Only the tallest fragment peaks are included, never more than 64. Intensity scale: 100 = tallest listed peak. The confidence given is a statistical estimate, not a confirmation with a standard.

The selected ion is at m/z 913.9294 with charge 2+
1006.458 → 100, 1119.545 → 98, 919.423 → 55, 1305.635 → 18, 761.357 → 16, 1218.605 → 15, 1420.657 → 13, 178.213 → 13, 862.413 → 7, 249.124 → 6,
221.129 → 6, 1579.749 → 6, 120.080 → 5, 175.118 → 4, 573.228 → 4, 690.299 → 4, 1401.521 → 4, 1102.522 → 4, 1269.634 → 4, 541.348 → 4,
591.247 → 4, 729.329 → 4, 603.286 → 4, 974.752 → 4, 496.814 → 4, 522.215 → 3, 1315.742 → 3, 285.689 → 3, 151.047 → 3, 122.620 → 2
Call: FTGTDSVLSGTGTANNER
Estimated confidence: 99%
Other candidates: none
Modified residues: none
Chemical formula: C74H119N23O31
Monoisotopic mass: 1825.8442 Da
Bond coverage: 11 of 17
From protein: Autophagy-related protein 16 isoform X1 (LOC113496719, A0A7E5VU17)
Residues: 64-81
Residues whose order the peaks leave open: F1-T2, G3-T4, G12-T13, A14-E17
Fragment matches: [(120.080, "imm(F)"), (175.118, "y_1"), (221.129, "a_2"), (249.124, "b_2"), (522.215, "b_5"), (591.247, "b_6-H2O"), (603.286, "y_5"), (690.299, "b_7-H2O"), (761.357, "y_7"), (862.413, "y_8"), (919.423, "y_9"), (1006.458, "y_10"), (1102.522, "y_11-NH3"), (1119.545, "y_11"), (1218.605, "y_12"), (1305.635, "y_13"), (1420.657, "y_14")]

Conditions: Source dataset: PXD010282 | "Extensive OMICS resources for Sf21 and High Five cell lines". The study's record names Spodoptera frugiperda and Trichoplusia ni. The sample: strain: High Five; material: cells; extract: tryptic peptides, high pH reversed-phase prefractionated; method: MaxQuant Andromeda peak list, HCD FTMS. The proteins underwent trypsin digestion. Multiply charged fragments may be listed at their singly charged m/z, since the data were charge-deconvoluted.